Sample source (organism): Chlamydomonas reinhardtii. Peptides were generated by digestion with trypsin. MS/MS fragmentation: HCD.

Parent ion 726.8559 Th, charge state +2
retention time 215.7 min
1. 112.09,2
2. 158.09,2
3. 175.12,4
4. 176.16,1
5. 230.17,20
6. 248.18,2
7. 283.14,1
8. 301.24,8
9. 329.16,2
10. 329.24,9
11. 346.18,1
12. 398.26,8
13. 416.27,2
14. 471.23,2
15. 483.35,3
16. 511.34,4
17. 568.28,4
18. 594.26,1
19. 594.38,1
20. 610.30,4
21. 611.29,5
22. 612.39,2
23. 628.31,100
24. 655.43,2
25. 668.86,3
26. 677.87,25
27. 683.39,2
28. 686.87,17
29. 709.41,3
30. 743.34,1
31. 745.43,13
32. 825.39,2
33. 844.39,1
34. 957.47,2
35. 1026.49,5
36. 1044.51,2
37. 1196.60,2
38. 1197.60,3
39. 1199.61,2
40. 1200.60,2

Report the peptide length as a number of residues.
Residue count: 13.

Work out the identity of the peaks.
R-NH3 immonium 112.09, y(1)-NH3 158.09, y(1) 175.12, intact tag 230.17, int(PGGA) 283.14, a(1) 301.24, y(4)-NH3 329.16, b(1) 329.24, y(4) 346.18, b(2)-H3PO4 398.26, b(3)-H3PO4 511.34, y(8)-NH3 611.29, b(4)-H3PO4 612.39, y(8) 628.31, precursor-H3PO4^2 677.87, y(9) 743.34, b(5) 825.39, y(10) 844.39, y(11) 957.47, y(12)-H3PO4 1026.49

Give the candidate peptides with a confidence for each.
{"(tmt)-VS(ph)LTDPGGAGGGR": 0.99}

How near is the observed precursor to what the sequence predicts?
Calculation gives m/z 726.8559, hence an error of 0.0 ppm.

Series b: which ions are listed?
b1 and b5.